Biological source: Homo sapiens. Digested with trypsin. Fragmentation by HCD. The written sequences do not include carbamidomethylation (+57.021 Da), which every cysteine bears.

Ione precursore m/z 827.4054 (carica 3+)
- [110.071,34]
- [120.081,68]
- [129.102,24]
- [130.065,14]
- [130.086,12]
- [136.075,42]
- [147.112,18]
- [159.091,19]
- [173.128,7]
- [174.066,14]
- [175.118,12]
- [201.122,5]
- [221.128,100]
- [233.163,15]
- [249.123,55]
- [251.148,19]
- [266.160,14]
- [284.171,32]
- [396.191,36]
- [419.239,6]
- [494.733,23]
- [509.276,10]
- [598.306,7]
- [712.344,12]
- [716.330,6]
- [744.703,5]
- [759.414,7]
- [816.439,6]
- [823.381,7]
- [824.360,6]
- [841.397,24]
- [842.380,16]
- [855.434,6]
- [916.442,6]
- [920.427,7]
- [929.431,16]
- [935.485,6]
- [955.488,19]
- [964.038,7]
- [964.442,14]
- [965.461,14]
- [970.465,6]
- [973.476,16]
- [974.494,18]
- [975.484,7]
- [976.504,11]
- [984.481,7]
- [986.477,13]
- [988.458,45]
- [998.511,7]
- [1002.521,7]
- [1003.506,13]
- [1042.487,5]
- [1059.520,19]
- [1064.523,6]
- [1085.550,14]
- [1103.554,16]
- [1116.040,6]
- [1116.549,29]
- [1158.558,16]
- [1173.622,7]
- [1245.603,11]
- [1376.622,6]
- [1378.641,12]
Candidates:
- TFFIIHGWTM(+15.99)SGIFENWLHK: 90%
Mods: oxidation on M10
Elemental formula: C120H166N28O28S
Monoisotopic mass: 2479.2147 Da
Error: -8.2 ppm
Organism: Homo sapiens
Neutral mass: 2479.194 Da
Residues whose order the peaks leave open: T1-F2, I5-H6, M10-I13, F14-W17
Annotation: 221.128 -> a2, 120.081 -> F immonium, 249.123 -> b2, 396.191 -> b3, 110.071 -> H immonium, 284.171 -> y2, 1116.549 -> y18^2, 129.102 -> y1-H2O, 159.091 -> W immonium, 955.488 -> y7-H2O, 251.148 -> int IH, 147.112 -> y1, 1103.554 -> b9, 1158.558 -> b19-H2O^2, 973.476 -> y7, 266.160 -> y2-H2O, 1085.550 -> b9-H2O, 986.477 -> y16^2, 130.086 -> y1-NH3, 509.276 -> b4, 1002.521 -> b8, 759.414 -> b6, 1376.622 -> b12-H2O, 816.439 -> b7, 744.703 -> y18^3, 1042.487 -> b17^2